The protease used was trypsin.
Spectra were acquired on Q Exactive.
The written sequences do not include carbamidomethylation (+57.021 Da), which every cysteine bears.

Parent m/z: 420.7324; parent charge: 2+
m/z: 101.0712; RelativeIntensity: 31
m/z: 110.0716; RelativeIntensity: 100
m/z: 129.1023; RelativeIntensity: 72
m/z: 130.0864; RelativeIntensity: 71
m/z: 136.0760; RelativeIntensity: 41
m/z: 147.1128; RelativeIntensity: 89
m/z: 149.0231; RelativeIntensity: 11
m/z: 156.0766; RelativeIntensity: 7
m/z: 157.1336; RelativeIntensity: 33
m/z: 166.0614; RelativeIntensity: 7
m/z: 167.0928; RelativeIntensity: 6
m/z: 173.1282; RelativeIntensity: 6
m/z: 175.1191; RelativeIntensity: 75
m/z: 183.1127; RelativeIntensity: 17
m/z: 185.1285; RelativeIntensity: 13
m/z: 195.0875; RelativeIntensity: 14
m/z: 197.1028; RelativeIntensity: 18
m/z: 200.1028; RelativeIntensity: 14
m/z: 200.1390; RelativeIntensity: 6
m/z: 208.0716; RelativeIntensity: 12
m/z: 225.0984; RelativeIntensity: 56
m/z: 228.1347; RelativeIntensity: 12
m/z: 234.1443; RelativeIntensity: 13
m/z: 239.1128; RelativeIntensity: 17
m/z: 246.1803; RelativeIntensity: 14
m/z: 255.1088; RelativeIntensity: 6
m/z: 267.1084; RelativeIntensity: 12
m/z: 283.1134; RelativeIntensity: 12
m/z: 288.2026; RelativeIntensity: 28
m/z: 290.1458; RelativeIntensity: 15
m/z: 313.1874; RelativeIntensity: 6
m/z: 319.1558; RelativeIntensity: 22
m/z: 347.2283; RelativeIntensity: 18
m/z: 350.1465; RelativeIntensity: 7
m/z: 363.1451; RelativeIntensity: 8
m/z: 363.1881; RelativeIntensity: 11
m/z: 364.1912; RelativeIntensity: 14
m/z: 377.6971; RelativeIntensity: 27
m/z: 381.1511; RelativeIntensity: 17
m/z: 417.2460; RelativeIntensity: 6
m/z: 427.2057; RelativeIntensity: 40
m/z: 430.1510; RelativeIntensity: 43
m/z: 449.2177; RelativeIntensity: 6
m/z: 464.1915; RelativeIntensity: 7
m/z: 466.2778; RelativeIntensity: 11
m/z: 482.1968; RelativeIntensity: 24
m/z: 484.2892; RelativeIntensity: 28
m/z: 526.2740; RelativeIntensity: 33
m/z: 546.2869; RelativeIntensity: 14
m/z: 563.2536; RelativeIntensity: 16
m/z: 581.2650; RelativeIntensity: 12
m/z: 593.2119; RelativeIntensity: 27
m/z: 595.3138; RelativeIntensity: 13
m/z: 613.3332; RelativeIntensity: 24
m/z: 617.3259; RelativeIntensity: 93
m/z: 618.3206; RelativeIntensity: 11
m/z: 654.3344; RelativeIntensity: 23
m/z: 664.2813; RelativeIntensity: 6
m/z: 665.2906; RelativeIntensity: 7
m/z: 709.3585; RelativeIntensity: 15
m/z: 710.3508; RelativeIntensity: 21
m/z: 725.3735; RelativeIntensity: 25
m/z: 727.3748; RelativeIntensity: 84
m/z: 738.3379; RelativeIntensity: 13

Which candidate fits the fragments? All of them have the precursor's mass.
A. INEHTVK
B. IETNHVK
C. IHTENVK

Pick A, INEHTVK. Matched fragment ions of the b and y series: 8 for A, 4 for B and 4 for C.

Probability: 99%
Fragment ions: 147.1128 is y1 +K, 246.1803 is y2 +V, 347.2283 is y3 +T, 484.2892 is y4 +H, 613.3332 is y5 +E, 727.3748 is y6 +N, 364.1912 is y6 2+, 228.1347 is b2 +IN, 129.1023 is y1-H2O, 130.0864 is y1-NH3, 466.2778 is y4-H2O, 709.3585 is y6-H2O, 710.3508 is y6-NH3, 200.1390 is a2, 381.1511 is internal NEH, 482.1968 is internal NEHT, 110.0716 is H immonium
Likely interfering peptide: LAQVHDR, 2+, precursor 419.73. Ions: 175.1191 is y1, 185.1285 is b2, 290.1458 is y2, 313.1874 is b3, 427.2057 is y3, 526.2740 is y4, 654.3344 is y5, 725.3735 is y6